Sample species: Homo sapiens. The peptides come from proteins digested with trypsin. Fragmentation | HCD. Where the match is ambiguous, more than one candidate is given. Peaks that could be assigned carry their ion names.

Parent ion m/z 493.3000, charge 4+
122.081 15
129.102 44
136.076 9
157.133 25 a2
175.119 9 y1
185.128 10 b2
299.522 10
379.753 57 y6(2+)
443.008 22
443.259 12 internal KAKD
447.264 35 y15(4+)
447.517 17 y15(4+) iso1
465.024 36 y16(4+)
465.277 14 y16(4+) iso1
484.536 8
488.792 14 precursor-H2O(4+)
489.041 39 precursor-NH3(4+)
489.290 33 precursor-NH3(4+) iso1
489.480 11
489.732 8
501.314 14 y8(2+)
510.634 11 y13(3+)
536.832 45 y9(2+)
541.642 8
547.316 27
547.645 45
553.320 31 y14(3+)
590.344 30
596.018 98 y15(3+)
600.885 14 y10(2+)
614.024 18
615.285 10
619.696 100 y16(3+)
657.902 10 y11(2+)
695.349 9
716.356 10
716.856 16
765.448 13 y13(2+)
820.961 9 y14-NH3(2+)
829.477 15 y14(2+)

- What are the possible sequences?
  LAKQNTNKAKDSLRKVR (prob. 90%)